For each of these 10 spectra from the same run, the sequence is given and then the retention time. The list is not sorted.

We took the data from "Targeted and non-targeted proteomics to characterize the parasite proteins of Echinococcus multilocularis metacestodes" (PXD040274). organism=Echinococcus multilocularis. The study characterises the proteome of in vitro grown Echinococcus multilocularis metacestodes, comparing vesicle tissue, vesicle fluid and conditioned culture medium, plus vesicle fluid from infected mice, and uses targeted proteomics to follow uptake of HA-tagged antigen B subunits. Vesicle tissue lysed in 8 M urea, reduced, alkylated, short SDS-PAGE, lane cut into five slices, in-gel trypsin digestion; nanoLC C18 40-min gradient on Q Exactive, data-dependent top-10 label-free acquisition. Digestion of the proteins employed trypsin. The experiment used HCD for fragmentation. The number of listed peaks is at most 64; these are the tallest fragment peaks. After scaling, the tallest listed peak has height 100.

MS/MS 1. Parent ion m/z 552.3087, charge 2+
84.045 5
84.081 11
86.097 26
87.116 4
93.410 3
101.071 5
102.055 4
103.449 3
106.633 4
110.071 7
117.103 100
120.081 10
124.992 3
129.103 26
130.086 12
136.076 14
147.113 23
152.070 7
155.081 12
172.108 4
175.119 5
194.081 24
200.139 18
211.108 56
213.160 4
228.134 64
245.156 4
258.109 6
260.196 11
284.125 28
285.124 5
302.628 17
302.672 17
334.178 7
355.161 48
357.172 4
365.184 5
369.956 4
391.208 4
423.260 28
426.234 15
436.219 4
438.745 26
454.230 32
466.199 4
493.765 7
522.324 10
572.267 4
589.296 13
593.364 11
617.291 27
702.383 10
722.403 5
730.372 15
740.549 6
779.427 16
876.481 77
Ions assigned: 84.045 (imm. E-H2O); 84.081 (imm. K-NH3); 86.097 (imm. L/I); 101.071 (imm. Q); 102.055 (imm. E); 129.103 (y1-H2O); 130.086 (y1-NH3); 136.076 (imm. Y); 147.113 (y1); 155.081 (internal PG); 200.139 (a2); 211.108 (b2-NH3); 228.134 (b2); 258.109 (internal GEA); 260.196 (y2); 284.125 (internal PGE); 334.178 (internal AVY); 355.161 (internal PGEA); 365.184 (b4-NH3); 423.260 (y3); 438.745 (y8^2); 454.230 (internal PGEAV); 493.765 (y9-H2O^2); 522.324 (y4); 593.364 (y5); 617.291 (internal PGEAVY); 722.403 (y6); 779.427 (y7); 876.481 (y8)
Rank 1: VQPGEAVYLK - almost certain, 99%
Eluted at 23.8 min

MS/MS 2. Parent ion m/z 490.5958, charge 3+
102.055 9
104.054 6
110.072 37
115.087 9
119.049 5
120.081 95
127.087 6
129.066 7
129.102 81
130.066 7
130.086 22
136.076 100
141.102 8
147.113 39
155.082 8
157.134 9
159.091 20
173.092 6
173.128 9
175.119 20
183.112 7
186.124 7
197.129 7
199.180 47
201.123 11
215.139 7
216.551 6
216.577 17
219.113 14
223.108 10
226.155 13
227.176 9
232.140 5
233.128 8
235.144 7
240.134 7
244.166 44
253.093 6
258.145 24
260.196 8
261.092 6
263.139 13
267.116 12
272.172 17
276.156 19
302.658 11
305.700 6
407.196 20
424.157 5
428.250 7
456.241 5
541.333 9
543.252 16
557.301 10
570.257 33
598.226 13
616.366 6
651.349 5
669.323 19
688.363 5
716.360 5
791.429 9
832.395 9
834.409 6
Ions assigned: 102.055 (imm. E); 104.054 (imm. M); 129.102 (y1-H2O); 130.066 (y2-NH3^2); 130.086 (y1-NH3); 136.076 (imm. Y); 147.113 (y1); 258.145 (y2-H2O); 276.156 (y2); 407.196 (y3); 424.157 (internal YME); 428.250 (internal KEIG); 541.333 (b5); 570.257 (y4); 669.323 (y5); 832.395 (y6)
Rank 1: LKEIGPYVYMEK - almost certain, 99%
Eluted at 29.2 min

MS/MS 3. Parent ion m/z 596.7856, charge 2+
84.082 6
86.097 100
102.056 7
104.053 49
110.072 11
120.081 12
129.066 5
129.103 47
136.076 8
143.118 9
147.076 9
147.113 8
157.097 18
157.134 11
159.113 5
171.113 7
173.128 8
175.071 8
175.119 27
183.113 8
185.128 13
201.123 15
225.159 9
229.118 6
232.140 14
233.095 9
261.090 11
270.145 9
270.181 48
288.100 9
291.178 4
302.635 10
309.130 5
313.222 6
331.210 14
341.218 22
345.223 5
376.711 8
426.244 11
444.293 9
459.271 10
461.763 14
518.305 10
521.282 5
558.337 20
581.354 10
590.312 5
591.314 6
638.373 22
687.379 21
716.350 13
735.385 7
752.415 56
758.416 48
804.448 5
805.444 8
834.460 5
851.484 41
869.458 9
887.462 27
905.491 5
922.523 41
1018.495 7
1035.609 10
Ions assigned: 86.097 (imm. L/I); 102.056 (imm. E); 104.053 (imm. M); 147.076 (a2); 175.071 (b2); 175.119 (y1); 288.100 (b3-H2O); 345.223 (y3); 459.271 (y4); 558.337 (y5); 687.379 (y6); 758.416 (y7); 869.458 (y8-H2O); 887.462 (y8); 1018.495 (y9)
Rank 1: SSMEAEVNGLR - almost certain, 99%
Eluted at 24.4 min

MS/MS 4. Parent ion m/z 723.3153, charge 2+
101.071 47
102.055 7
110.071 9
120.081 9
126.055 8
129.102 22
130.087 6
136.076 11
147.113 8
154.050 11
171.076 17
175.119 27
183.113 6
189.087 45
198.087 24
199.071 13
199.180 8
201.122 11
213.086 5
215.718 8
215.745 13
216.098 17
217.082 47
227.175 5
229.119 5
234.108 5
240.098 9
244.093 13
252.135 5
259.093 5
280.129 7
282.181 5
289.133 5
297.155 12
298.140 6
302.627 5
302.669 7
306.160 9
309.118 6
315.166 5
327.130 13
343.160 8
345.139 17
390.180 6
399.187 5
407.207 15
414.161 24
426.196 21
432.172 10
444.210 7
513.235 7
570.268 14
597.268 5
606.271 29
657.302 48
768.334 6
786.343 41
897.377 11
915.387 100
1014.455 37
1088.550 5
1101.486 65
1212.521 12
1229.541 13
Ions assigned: 101.071 (imm. Q); 102.055 (imm. E); 136.076 (imm. Y); 175.119 (y1); 189.087 (a2); 198.087 (internal QS-H2O); 199.071 (b2-H2O); 201.122 (internal VE-CO); 216.098 (internal QS); 217.082 (b2); 229.119 (internal VE); 259.093 (internal EE); 289.133 (y2-NH3); 297.155 (internal QSV-H2O); 306.160 (y2); 315.166 (internal QSV); 327.130 (b3-H2O); 345.139 (b3); 390.180 (y3-NH3); 407.207 (y3); 414.161 (b4-H2O); 432.172 (b4); 444.210 (internal EQSV); 513.235 (b5-H2O); 570.268 (y4); 606.271 (y10-H2O^2); 657.302 (y5); 768.334 (y6-H2O); 786.343 (y6); 897.377 (y7-H2O); 915.387 (y7); 1014.455 (y8); 1101.486 (y9); 1212.521 (y10-NH3); 1229.541 (y10)
Rank 1: SEQSVEESYTMR - almost certain, 99%
Eluted at 21.7 min

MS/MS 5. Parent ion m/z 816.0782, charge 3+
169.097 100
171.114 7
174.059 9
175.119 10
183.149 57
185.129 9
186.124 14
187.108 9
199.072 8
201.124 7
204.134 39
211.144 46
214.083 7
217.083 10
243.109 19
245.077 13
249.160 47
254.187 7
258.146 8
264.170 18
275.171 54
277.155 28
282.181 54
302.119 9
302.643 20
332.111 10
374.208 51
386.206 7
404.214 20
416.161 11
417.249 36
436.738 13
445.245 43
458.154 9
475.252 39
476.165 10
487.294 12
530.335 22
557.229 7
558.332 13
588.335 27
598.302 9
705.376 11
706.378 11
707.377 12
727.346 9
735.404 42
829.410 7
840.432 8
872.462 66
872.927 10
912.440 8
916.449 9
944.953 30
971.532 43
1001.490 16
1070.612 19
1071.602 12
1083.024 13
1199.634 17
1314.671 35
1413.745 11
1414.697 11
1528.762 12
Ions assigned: 169.097 (b2); 171.114 (internal LG); 183.149 (internal PI-CO); 185.129 (internal LA); 186.124 (y2-H2O); 187.108 (y2-NH3); 199.072 (internal SE-H2O); 204.134 (y2); 211.144 (internal PI); 217.083 (internal SE); 245.077 (internal ED); 249.160 (internal IY-CO); 254.187 (a3); 258.146 (y3-NH3); 264.170 (b3-H2O); 275.171 (y3); 277.155 (internal IY); 282.181 (b3); 332.111 (internal SED); 374.208 (internal PIY); 386.206 (y4-H2O); 404.214 (y4); 417.249 (a4); 436.738 (y8^2); 445.245 (b4); 475.252 (y5); 487.294 (internal PIYL); 530.335 (a5); 558.332 (b5); 588.335 (y6); 707.377 (y13^2); 735.404 (y7); 829.410 (y15^2); 872.462 (y8); 872.927 (y16^2); 916.449 (y17^2); 944.953 (y18^2); 971.532 (y9); 1001.490 (y19^2); 1070.612 (y10); 1083.024 (y20^2); 1199.634 (y11); 1314.671 (y12); 1413.745 (y13); 1528.762 (y14)
Rank 1: APIYLGSSEDVDEVVHFLAEAGK - almost certain, 99%
Eluted at 49.0 min

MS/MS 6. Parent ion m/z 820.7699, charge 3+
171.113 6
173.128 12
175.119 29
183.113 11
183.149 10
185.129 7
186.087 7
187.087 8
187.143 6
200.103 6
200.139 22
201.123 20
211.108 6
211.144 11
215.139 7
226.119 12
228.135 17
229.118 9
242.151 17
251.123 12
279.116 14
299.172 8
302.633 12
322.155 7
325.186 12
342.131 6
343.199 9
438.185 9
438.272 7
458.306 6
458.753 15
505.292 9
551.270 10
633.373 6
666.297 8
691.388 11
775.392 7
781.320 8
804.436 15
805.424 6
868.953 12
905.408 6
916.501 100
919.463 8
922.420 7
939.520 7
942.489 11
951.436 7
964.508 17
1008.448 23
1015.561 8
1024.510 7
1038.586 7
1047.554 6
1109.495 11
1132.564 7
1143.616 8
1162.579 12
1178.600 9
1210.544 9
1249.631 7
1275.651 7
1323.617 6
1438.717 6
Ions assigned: 186.087 (internal GAG); 200.103 (internal AGA); 228.135 (internal GGI); 242.151 (b2); 299.172 (internal LGAG); 325.186 (b3-H2O); 343.199 (b3); 438.185 (y3); 438.272 (b4-H2O); 551.270 (y4); 666.297 (y5); 781.320 (y6); 939.520 (b10); 951.436 (y8); 1008.448 (y9); 1038.586 (b11); 1109.495 (y10); 1210.544 (y11); 1323.617 (y12)
Rank 1: IQTILGAGANVVLTTGGIDDLC(+57.02)MK - almost certain, 99%
Eluted at 46.3 min

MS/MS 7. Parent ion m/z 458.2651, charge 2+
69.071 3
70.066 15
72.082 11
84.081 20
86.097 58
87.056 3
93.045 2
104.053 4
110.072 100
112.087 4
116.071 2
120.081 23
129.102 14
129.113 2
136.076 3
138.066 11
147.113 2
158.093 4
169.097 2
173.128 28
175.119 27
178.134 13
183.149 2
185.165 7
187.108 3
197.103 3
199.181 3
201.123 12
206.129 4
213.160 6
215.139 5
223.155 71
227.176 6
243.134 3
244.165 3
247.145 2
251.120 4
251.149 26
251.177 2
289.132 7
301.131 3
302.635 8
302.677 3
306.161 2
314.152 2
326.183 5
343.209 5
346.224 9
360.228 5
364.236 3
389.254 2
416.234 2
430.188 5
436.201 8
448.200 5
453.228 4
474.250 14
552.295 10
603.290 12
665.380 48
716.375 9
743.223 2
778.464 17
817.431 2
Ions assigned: 72.082 (imm. V); 86.097 (imm. L/I); 104.053 (imm. M); 110.072 (imm. H); 112.087 (imm. R-NH3); 120.081 (imm. F); 129.113 (imm. R); 158.093 (y1-NH3); 175.119 (y1); 185.165 (internal IV-CO); 199.181 (internal II-CO); 213.160 (internal IV); 223.155 (a2); 227.176 (internal II); 247.145 (internal VF); 251.149 (b2); 289.132 (y2-NH3); 306.161 (y2); 346.224 (b3-H2O); 360.228 (internal IVF); 364.236 (b3); 436.201 (y3-NH3); 453.228 (y3); 552.295 (y4); 665.380 (y5); 778.464 (y6)
Rank 1: HIIVFMR - almost certain, 99%
Likely co-fragmented peptide: SLIEMPAR/2 at m/z 458.75, with 201.123 (b2); 343.209 (y3); 474.250 (y4); 603.290 (y5); 716.375 (y6)
Eluted at 26.7 min

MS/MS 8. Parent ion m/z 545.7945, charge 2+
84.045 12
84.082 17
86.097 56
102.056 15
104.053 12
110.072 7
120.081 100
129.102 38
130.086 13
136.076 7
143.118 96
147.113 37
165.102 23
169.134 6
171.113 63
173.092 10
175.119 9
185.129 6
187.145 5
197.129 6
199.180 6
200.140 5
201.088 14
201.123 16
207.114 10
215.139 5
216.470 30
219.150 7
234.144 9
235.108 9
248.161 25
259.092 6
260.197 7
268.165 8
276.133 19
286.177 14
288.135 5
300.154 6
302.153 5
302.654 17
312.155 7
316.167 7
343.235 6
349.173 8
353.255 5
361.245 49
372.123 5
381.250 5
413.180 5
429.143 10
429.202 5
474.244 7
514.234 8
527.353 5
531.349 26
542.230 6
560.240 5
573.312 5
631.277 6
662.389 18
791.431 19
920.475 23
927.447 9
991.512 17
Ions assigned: 84.045 (imm. E-H2O); 84.082 (imm. K-NH3); 86.097 (imm. L/I); 102.056 (imm. E); 104.053 (imm. M); 129.102 (y1-H2O); 130.086 (y1-NH3); 143.118 (a2); 147.113 (y1); 171.113 (b2); 173.092 (internal AE-CO); 187.145 (internal LT-CO); 197.129 (internal LT-H2O); 201.088 (internal AE); 215.139 (internal LT); 248.161 (y2); 259.092 (internal EE); 300.154 (b3); 302.153 (internal MGI); 343.235 (y3-H2O); 361.245 (y3); 429.202 (b4); 531.349 (y5); 542.230 (b5-H2O); 560.240 (b5); 662.389 (y6); 791.431 (y7); 920.475 (y8); 991.512 (y9)
Rank 1: VAEEMGILTK - almost certain, 99%
Eluted at 26.9 min

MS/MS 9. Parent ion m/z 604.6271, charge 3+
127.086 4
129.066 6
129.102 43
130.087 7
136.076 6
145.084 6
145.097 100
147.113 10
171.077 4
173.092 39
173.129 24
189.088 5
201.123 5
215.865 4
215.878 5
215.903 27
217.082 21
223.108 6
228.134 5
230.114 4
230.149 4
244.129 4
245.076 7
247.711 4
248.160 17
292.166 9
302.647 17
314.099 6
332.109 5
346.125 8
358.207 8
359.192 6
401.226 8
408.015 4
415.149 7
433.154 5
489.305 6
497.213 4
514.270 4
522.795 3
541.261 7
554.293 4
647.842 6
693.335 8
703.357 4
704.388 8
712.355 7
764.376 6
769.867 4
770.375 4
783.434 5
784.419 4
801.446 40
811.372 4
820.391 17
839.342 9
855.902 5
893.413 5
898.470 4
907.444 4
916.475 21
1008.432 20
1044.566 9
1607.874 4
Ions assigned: 129.102 (y1-H2O); 130.087 (y1-NH3); 136.076 (imm. Y); 145.097 (a2); 147.113 (y1); 173.092 (b2); 189.088 (internal TD-CO); 217.082 (internal TD); 228.134 (internal NL); 230.114 (internal QT); 230.149 (y2-H2O); 244.129 (internal KD); 245.076 (internal DE); 248.160 (y2); 292.166 (internal YK); 314.099 (internal DES-H2O); 332.109 (internal DES); 346.125 (internal TDE); 358.207 (y3-H2O); 359.192 (y3-NH3); 401.226 (y7^2); 433.154 (internal TDES); 489.305 (y4); 497.213 (b9-H2O^2); 514.270 (y9-NH3^2); 522.795 (y9^2); 554.293 (internal PTNLQ); 647.842 (y11^2); 703.357 (y12-H2O^2); 704.388 (y6); 712.355 (y12^2); 769.867 (y13^2); 770.375 (y13^2 M+1); 783.434 (y7-H2O); 784.419 (y7-NH3); 801.446 (y7); 820.391 (y14^2); 855.902 (y15^2); 898.470 (y8-H2O); 916.475 (y8); 1044.566 (y9)
Rank 1: TATDESYKDPTNLQTK - almost certain, 99%
Eluted at 19.2 min

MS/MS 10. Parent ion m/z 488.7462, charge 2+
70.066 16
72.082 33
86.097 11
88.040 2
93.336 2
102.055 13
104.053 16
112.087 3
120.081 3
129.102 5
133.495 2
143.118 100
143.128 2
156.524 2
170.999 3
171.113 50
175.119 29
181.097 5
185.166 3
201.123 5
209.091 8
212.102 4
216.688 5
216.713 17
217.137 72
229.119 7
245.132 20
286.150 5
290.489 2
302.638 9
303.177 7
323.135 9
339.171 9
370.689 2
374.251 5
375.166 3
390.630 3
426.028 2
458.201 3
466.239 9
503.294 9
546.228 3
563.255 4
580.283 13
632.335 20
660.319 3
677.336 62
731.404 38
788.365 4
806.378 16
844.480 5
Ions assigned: 70.066 (imm. P); 72.082 (imm. V); 102.055 (imm. E); 112.087 (imm. R-NH3); 143.118 (a2); 171.113 (b2); 175.119 (y1); 201.123 (internal VE-CO); 212.102 (internal PN); 229.119 (internal VE); 286.150 (y2-NH3); 303.177 (y2); 339.171 (y5^2); 375.166 (internal PNY); 466.239 (y3); 563.255 (y4-NH3); 580.283 (y4); 677.336 (y5); 788.365 (y6-H2O); 806.378 (y6)
Rank 1: AVEPNYQR - almost certain, 99%
Likely co-fragmented peptide: MIVEEAKR/2 at m/z 488.27, with 245.132 (b2); 374.251 (y3); 503.294 (y4); 632.335 (y5); 731.404 (y6)
Eluted at 15.9 min